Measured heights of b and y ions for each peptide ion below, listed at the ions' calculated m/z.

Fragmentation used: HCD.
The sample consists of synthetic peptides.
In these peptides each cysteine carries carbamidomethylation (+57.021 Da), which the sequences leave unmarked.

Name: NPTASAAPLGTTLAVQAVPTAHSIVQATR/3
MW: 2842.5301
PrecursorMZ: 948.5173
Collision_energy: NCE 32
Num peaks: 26
175.119 20 y1
212.103 170 b2
313.151 120 b3
384.188 90 b4
471.220 60 b5
475.262 50 y4
542.257 60 b6
574.331 50 y5
590.825 120 y11++
613.294 170 b7
774.447 100 y7
881.502 20 y17++
911.506 100 y8
932.026 20 y18++
982.543 70 y9
1011.061 20 y20++
1083.591 40 y10
1116.129 130 y22++
1151.647 20 y23++
1180.643 999 y11
1266.669 20 b14
1279.712 130 y12
1350.749 150 y13
1478.807 120 y14
1577.876 80 y15
1648.913 20 y16

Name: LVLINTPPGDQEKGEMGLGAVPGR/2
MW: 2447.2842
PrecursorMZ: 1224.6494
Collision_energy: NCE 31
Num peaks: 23
175.119 166 y1
213.160 833 b2
232.140 83 y2
326.244 860 b3
329.193 999 y3
439.328 111 b4
553.371 55 b5
556.320 194 y6
654.419 83 b6
726.426 111 y8
849.417 111 y17++
857.466 166 y9
897.944 999 y18++
948.468 83 y19++
1043.530 166 y11
1062.031 55 y21++
1118.573 55 y22++
1171.625 111 y12
1300.668 55 y13
1428.726 194 y14
1600.775 55 y16
1697.828 139 y17
1895.928 55 y19

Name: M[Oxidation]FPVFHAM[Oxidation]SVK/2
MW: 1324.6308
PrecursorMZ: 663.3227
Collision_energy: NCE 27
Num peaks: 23
147.113 60 y1
246.181 20 y2
295.111 290 b2
333.213 20 y3
392.164 30 b3
418.210 30 y7++
480.249 40 y4
491.232 50 b4
516.271 999 y9++
540.736 10 b9++
551.286 50 y5
589.805 70 y10++
638.301 20 b5
688.345 130 y6
775.360 30 b6
835.413 200 y7
846.397 10 b7
934.482 60 y8
993.432 10 b8
1031.534 819 y9
1080.464 10 b9
1178.603 20 y10
1179.533 30 b10

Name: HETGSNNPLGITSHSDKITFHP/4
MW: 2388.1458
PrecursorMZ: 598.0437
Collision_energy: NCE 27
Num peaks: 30
116.071 80 y1
253.130 30 y2
256.609 10 b5++
267.109 50 b2
368.156 20 b3
370.652 250 b7++
419.178 160 b8++
425.178 50 b4
475.720 20 b9++
480.581 10 y13+++
501.246 20 y4
504.231 10 b10++
512.210 50 b5
518.275 20 y14+++
541.275 30 y9++
550.626 440 y15+++
560.773 30 b11++
584.791 40 y10++
588.641 30 y16+++
626.253 220 b6
635.315 100 y11++
691.857 110 y12++
720.367 999 y13++
740.296 549 b7
758.701 30 b21+++
776.910 250 y14++
825.436 360 y15++
882.457 10 y16++
944.484 20 y8
1007.454 20 b10

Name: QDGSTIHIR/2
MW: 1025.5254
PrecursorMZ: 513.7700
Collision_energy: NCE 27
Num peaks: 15
175.119 110 y1
244.093 240 b2
288.203 150 y2
301.114 100 b3
363.716 40 y6++
388.146 40 b4
392.227 170 y7++
425.262 270 y3
449.741 40 y8++
538.346 110 y4
639.394 220 y5
726.426 340 y6
739.337 70 b7
783.447 999 y7
898.474 80 y8

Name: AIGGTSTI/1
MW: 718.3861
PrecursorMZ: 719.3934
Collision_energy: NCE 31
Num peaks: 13
132.102 80 y1
185.128 786 b2
233.150 999 y2
242.150 226 b3
299.171 360 b4
320.182 426 y3
400.219 786 b5
421.229 133 y4
478.251 93 y5
487.251 280 b6
535.272 586 y6
588.299 240 b7
648.356 133 y7

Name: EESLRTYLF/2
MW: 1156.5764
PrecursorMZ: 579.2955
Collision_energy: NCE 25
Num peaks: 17
166.086 999 y1
259.092 150 b2
279.170 390 y2
346.124 20 b3
440.214 110 b7++
442.234 10 y3
450.253 10 y7++
496.756 130 b8++
543.281 10 y4
615.310 50 b5
699.382 150 y5
716.357 50 b6
812.466 70 y6
879.421 529 b7
899.499 519 y7
992.505 629 b8
1028.541 20 y8

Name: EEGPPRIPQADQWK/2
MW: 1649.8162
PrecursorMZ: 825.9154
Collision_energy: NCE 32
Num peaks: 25
147.113 297 y1
333.192 540 y2
461.251 135 y3
538.280 54 b10++
576.278 81 y4
595.794 54 b11++
647.315 81 y5
666.321 135 b6
668.362 162 y11++
696.873 594 y12++
752.863 135 b13++
761.394 351 y13++
775.373 54 y6
779.405 297 b7
872.426 297 y7
985.510 81 y8
1004.516 135 b9
1075.553 135 b10
1141.611 54 y9
1190.580 999 b11
1238.664 54 y10
1318.639 675 b12
1392.738 81 y12
1504.718 162 b13
1521.781 54 y13

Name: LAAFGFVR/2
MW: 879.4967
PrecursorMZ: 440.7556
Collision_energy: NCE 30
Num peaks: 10
175.119 120 y1
185.128 569 b2
256.166 140 b3
274.187 30 y2
313.176 50 y5++
421.256 50 y3
478.277 529 y4
625.346 470 y5
696.383 999 y6
767.420 450 y7

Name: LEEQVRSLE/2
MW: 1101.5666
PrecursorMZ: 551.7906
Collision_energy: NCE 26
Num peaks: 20
148.060 160 y1
243.134 539 b2
261.145 30 y2
348.177 20 y3
372.177 90 b3
378.206 20 b6++
421.722 70 b7++
430.727 50 y7++
478.264 50 b8++
495.249 30 y8++
500.235 70 b4
504.278 250 y4
599.304 40 b5
603.346 210 y5
731.405 260 y6
755.405 70 b6
842.437 180 b7
860.447 999 y7
955.521 110 b8
989.490 250 y8

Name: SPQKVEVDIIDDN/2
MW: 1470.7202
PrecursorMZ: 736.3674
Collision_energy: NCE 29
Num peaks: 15
133.061 330 y1
248.088 170 y2
363.115 220 y3
441.246 150 b4
442.230 320 b8++
476.199 140 y4
498.772 190 b9++
540.314 140 b5
612.827 150 b11++
669.357 210 b6
670.341 120 b12++
768.425 320 b7
883.452 509 b8
996.536 999 b9
1109.620 290 b10

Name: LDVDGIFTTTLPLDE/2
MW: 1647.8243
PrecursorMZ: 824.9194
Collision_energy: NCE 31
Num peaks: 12
148.060 100 y1
229.118 70 b2
263.087 250 y2
328.187 20 b3
376.171 60 y3
443.214 30 b4
473.224 999 y4
500.235 80 b5
586.308 90 y5
613.319 70 b6
760.388 30 b7
861.435 20 b8

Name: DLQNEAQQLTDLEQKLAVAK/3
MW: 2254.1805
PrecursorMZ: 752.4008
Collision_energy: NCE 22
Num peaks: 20
218.150 20 y2
229.118 260 b2
357.177 200 b3
443.771 20 y8++
471.220 80 b4
500.314 20 y9++
557.827 30 y10++
600.262 160 b5
608.351 60 y11++
664.893 70 y12++
728.922 130 y13++
792.951 210 y14++
799.358 10 b7
828.470 649 y15++
886.536 20 y8
892.991 310 y16++
950.013 999 y17++
1014.042 460 y18++
1019.526 20 b18++
1055.045 20 b19++

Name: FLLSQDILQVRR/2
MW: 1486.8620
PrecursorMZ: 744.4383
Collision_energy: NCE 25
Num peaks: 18
175.119 450 y1
261.160 330 b2
331.220 50 y2
374.244 140 b3
392.761 579 y6++
430.288 40 y3
450.275 60 y7++
461.276 40 b4
514.304 100 y8++
557.820 110 y9++
589.334 50 b5
614.362 240 y10++
671.431 40 y5
704.361 679 b6
784.515 999 y6
899.542 70 y7
1157.656 40 b10
1313.758 360 b11